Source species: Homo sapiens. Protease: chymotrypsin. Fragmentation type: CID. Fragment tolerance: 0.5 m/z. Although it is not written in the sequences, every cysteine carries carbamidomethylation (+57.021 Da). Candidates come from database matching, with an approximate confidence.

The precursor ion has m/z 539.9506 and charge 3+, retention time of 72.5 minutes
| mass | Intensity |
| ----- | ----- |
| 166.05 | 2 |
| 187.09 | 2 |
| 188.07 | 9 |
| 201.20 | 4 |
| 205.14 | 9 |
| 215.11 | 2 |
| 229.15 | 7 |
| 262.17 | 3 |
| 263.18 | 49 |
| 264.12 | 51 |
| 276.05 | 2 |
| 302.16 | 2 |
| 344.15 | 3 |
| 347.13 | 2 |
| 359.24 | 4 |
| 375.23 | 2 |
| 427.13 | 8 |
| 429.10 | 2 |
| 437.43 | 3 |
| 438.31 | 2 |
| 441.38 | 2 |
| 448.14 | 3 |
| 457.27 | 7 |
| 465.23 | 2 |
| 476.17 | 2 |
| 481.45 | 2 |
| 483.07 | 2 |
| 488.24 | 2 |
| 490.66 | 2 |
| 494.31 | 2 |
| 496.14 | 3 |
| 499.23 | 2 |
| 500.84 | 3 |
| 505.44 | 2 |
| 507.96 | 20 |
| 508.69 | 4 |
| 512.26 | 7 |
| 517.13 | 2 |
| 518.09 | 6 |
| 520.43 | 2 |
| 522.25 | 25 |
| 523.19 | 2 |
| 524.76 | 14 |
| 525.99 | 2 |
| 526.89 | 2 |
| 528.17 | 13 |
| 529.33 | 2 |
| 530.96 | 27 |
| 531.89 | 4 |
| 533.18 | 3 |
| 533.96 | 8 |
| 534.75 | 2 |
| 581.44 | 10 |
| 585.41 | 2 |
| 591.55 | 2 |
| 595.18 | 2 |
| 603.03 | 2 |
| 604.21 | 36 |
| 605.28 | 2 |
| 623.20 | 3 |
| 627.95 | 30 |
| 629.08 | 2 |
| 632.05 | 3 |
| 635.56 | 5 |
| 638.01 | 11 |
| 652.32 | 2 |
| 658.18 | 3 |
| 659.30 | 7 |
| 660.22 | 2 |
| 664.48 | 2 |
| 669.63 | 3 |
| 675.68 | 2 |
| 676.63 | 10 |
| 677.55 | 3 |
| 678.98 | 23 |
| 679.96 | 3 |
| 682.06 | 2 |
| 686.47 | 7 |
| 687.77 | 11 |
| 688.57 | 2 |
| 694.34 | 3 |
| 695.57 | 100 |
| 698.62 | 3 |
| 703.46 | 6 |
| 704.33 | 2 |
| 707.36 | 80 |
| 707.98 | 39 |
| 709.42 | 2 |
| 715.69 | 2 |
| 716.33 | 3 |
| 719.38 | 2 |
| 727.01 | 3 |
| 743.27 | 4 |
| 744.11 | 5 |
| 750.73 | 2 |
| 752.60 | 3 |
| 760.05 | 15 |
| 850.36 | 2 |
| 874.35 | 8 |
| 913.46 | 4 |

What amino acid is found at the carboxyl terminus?
Tryptophan, W.

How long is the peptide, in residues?
It has 15 residues.

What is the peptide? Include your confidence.
1. VEDIISRVRGGSSGW - 99%

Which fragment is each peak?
{"y1": 205.14, "b2": 229.15, "y2": 262.17, "b3": 344.15, "b4": 457.27, "y10^2": 524.76, "y11^2": 581.44, "y12^2": 638.01, "b13^2": 678.98, "y13^2": 695.57, "b14^2": 707.36, "y14^2": 760.05}

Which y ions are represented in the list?
y1, y2, y10, y11, y12, y13 and y14.

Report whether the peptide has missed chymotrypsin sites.
No site was missed.

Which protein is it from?
Complement component C8 alpha chain (C8A, P07357), residues 416 to 430.